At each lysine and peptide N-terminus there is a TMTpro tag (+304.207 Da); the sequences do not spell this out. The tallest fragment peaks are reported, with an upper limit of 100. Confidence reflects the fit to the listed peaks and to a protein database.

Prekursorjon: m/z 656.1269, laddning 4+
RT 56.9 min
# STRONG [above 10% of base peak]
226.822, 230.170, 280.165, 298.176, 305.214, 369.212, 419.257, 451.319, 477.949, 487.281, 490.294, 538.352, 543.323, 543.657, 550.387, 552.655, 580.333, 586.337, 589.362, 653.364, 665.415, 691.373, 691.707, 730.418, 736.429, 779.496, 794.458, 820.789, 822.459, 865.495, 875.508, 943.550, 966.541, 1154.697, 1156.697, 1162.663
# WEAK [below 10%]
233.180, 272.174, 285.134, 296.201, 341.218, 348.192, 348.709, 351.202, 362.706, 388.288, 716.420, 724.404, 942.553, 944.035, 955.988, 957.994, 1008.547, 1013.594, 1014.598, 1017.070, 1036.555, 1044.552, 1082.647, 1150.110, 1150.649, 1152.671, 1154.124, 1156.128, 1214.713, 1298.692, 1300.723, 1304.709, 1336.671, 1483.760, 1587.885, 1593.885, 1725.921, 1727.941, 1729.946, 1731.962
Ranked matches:
* NAVFHD(-18.01)GKPVTAEDVK (prob. 85%)
* anything else (prob. 15%)
Mods: dehydration on D6
Chemical formula: C100[13C]21H192N24[15N]6O33
Calculated mass: 2620.4795 Da
Precursor mass error: -0.4 ppm
Explained intensity: 58%
Protein: ABC-type Dipeptide transport protein, periplasmic (dppA, Q6MQU9)
Species: Bdellovibrio bacteriovorus
Measured neutral mass: 2620.478 Da
Stretches of unproven order: H5-K8, P9-V10
Assigned peaks: [(280.165, "int(PVT-H2O)"), (285.134, "int(FH)"), (298.176, "int(PVT)"), (305.214, "cleaved tag"), (369.212, "int(PVTA)"), (419.257, "b1"), (451.319, "y1"), (487.281, "b8+++"), (490.294, "b2"), (550.387, "y2"), (552.655, "b10+++"), (586.337, "b11+++"), (589.362, "b3"), (665.415, "y3"), (691.373, "b14+++"), (691.707, "b14+++ 13C"), (724.404, "int(HD(-18.01)GK)"), (730.418, "b8++"), (736.429, "b4"), (794.458, "y4"), (865.495, "y5"), (966.541, "y6"), (1008.547, "y13-NH3++"), (1017.070, "y13++"), (1036.555, "b14++"), (1162.663, "y8"), (1731.962, "y11-NH3")]

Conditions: Proteins were subjected to digestion with trypsin. Analysis was carried out on Orbitrap Fusion Lumos.